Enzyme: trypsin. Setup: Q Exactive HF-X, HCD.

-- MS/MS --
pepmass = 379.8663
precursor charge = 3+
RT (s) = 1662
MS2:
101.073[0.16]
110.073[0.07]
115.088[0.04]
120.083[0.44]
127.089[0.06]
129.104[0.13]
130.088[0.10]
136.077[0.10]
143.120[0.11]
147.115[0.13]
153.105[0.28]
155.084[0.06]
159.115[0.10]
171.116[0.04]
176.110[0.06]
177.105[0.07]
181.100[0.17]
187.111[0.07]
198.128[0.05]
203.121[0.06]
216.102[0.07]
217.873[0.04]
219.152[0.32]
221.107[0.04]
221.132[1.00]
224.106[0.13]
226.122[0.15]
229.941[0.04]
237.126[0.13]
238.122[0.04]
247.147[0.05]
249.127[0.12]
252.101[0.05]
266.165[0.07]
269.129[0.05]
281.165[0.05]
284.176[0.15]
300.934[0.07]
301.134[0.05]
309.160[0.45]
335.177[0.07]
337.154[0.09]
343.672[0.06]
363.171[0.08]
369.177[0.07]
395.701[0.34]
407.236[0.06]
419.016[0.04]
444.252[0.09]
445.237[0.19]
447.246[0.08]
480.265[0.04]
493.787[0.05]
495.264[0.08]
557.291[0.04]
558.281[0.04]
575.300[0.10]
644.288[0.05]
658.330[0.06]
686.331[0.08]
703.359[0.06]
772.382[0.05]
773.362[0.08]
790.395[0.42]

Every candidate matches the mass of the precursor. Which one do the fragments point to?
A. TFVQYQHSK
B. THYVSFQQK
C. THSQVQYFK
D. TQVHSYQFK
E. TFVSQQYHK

Answer E: TFVSQQYHK. The counts of b and y ions that match are 5 for A, 1 for B, 1 for C, 1 for D and 8 for E.

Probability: 99%
Matched peaks: {"Imm-Q": 101.073, "Imm-H": 110.073, "Imm-F": 120.083, "y1-H2O": 129.104, "y1-NH3": 130.088, "Imm-Y": 136.077, "y1": 147.115, "internal VS-CO": 159.115, "internal VS": 187.111, "internal SQ": 216.102, "internal FV-CO": 219.152, "a2": 221.132, "internal FV": 247.147, "b2": 249.127, "y2-H2O": 266.165, "y2": 284.176, "internal YH": 301.134, "y5-NH3(2+)": 343.672, "y6(2+)": 395.701, "y7(2+)": 445.237, "y3": 447.246, "y4-H2O": 557.291, "y4-NH3": 558.281, "y4": 575.300, "y5-NH3": 686.331, "y5": 703.359, "y6-H2O": 772.382, "y6-NH3": 773.362, "y6": 790.395}